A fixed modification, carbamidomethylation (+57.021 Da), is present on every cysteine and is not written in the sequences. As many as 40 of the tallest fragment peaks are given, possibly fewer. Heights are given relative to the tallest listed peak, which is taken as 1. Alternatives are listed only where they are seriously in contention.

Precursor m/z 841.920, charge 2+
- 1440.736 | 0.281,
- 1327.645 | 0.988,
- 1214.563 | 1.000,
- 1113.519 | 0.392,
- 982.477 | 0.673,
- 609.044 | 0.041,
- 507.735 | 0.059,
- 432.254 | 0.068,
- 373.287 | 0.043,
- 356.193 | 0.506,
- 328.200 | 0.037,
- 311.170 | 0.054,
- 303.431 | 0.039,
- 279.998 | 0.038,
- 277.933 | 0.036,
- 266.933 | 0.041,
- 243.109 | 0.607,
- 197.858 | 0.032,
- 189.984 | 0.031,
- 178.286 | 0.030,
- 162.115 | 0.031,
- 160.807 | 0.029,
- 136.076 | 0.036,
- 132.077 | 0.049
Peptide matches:
1. NQILTMGCYGIGVTR - fairly high
Modified residues: only the fixed ones; Chemical formula: C71H119N21O22S2; Theoretical neutral mass: 1681.8280 Da; Matched intensity: 89%; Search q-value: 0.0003; Precursor neutral mass: 1681.825 Da; Residues the ladder does not order: N1-Q2, G7-I11, G12-R15
Explained peaks:
Y immonium 136.076
b2 243.109
a3 328.200
b3 356.193
y4 432.254
y9 982.477
y10 1113.519
y11 1214.563
y12 1327.645
y13 1440.736

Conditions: Proteolysis: trypsin. The experiment used Orbitrap Fusion Lumos as its mass spectrometer. Processing: isotope clusters collapsed and converted to charge 1; other peaks left as measured.